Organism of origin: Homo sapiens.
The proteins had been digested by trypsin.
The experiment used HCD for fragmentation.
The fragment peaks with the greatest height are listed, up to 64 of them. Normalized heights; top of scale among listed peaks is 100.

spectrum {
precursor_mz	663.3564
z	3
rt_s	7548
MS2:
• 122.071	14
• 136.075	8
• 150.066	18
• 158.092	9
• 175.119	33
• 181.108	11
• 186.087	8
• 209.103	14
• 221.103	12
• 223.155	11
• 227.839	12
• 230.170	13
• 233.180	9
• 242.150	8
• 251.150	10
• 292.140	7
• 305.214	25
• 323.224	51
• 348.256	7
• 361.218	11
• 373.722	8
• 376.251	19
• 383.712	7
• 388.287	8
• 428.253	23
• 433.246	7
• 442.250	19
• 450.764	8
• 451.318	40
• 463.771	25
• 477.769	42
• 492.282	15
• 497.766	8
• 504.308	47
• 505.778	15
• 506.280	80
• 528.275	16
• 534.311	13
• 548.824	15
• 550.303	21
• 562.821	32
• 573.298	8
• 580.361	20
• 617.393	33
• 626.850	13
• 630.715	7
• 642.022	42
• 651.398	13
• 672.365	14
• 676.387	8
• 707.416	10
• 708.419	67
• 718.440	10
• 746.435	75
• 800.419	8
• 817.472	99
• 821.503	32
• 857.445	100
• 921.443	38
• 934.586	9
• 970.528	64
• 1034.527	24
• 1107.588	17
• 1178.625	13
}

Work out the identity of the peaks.
y(1) +R = 175.119 | y(3) +SV = 361.218 | y(8) = 921.443 | y(9) +L = 1034.527 | b(1) +[TMTpro]-A = 376.251 | b(2) +Q = 504.308 | b(3) +L = 617.393 | b(4) +E = 746.435 | b(5) +A = 817.472 | b(6)^2 +H = 477.769 | b(7)^2 +L = 534.311 | b(8)^2 +G = 562.821 | b(9)^2 +Q = 626.850 | b(10)^2 +V = 676.387 | y(1)-NH3 = 158.092 | y(5)-CH4SO = 573.298 | y(6)-CH4SO = 672.365 | y(7)-CH4SO = 800.419 | y(8)-CH4SO = 857.445 | y(9)-CH4SO = 970.528 | y(10)-CH4SO = 1107.588 | y(11)-CH4SO = 1178.625 | a(1) = 348.256 | a(4) = 718.440 | precursor-CH4SO^3 = 642.022 | tag ion = 305.214

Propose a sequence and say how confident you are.
[TMTpro]-AQLEAHLGQVM[Oxidation]ESVR
Assignment confidence: confident, 99%

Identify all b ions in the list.
b1, b2, b3, b4, b5, b6, b7, b8, b9 and b10.

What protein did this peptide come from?
Golgin subfamily A member 2 (GOLGA2, Q08379), residues 373 to 387.

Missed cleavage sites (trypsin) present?
Zero missed sites.